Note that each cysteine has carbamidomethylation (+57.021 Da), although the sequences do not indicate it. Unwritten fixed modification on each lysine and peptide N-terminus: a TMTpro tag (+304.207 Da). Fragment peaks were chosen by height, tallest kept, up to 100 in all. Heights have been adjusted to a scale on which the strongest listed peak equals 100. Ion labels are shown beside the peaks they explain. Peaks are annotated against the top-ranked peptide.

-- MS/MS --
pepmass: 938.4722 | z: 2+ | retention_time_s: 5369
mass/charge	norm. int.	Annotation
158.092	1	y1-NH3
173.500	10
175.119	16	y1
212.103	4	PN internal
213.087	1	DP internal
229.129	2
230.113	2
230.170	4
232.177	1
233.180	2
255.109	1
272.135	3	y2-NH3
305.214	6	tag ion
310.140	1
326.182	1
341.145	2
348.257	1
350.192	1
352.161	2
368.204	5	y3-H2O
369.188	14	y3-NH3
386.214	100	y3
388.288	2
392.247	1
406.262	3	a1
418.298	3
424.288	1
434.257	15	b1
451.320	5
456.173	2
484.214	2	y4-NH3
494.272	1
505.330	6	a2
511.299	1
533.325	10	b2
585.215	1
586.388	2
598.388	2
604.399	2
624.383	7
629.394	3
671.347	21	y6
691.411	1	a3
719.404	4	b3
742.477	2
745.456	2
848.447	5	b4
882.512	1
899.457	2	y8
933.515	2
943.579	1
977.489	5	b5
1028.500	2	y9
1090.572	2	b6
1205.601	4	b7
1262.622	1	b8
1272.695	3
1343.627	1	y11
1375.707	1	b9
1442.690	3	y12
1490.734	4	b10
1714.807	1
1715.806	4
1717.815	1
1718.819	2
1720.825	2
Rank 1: EVWEELDGLDPNR
ID confidence: 0.99
Theoretical neutral mass: 1874.9335 Da | Matched intensity: 74% | Backbone bonds with an ion: 11 of 12 | Protein's organism: Rattus norvegicus | Residues the ladder does not order: P11-N12

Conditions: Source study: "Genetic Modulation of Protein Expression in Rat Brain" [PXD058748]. This one is from Rattus norvegicus. Sample conditions: material: whole brain. Digestion: trypsin. Mass spectrometer: Orbitrap Fusion. Fragmentation method: HCD.